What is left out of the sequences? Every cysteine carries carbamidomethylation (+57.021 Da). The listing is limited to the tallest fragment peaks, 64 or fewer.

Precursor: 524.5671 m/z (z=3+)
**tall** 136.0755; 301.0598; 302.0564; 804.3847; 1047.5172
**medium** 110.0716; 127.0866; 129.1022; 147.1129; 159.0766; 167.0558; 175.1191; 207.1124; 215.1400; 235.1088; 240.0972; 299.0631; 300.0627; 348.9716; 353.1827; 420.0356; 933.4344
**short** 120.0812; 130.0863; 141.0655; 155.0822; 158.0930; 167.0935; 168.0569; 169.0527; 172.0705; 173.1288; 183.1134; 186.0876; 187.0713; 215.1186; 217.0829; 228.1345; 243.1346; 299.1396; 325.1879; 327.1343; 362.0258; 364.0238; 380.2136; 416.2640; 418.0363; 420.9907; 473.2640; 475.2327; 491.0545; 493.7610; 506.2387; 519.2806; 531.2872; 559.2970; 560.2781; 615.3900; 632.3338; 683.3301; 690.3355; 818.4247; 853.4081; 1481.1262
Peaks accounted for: 136.0755 -> immonium Y, 175.1191 -> y1+, 207.1124 -> a2+, 110.0716 -> immonium H, 235.1088 -> b2+, 158.0930 -> y1-NH3+, 683.3301 -> y6+, 475.2327 -> y4+, 506.2387 -> y9++
Possible identities:
1) AYYYAEQAHDGQR: 90%
Error: -0.4 ppm; Backbone bonds with an ion: 5 of 12; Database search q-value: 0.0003; Order not shown by the fragments: A1-Y2, A5-Q7, A8-H9, D10-Q12

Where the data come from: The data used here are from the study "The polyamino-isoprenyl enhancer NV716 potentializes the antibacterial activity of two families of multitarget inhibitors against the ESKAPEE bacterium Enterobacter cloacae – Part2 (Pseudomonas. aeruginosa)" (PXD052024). The sample was prepared from Pseudomonas aeruginosa BWHPSA046. Sample conditions: strain: PAO1; material: total cell lysate; extract: streptavidin enrichment of desthiobiotin-clicked proteins. The peptides result from digestion with trypsin. The spectra were recorded on Q Exactive Plus. Charge deconvolution was applied to those fragments whose charge was readable.